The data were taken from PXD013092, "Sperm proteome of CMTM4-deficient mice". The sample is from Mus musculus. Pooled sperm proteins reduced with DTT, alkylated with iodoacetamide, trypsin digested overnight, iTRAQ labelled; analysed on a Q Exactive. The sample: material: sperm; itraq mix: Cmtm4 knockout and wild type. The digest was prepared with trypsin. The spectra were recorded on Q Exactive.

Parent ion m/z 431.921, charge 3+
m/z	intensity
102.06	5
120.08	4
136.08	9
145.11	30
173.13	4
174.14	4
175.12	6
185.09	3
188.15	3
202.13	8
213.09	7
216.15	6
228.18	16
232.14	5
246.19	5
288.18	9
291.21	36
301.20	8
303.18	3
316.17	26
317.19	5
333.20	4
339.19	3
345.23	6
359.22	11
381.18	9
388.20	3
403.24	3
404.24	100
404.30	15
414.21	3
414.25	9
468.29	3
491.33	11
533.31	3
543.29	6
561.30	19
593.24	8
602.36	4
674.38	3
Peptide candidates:
- (+144.10)-SLSELESLK(+144.10), 0.99
Formula: C51[13C]6H100N12[15N]2O19
Theoretical neutral mass: 1292.7431 Da
Protein: Oxysterol-binding protein 1 (Osbp, Q3B7Z2)
Position in protein: 236-244
Measured neutral mass: 1292.741 Da
Ions assigned: imm(E) (102.06), intact tag (145.11), b1+ (232.14), y1+ (291.21), b2+ (345.23), y2+ (404.30), b3-H2O+ (414.25), y3+ (491.33), a4+ (533.31), b4-H2O+ (543.29), b4+ (561.30), y4-H2O+ (602.36), b5+ (674.38)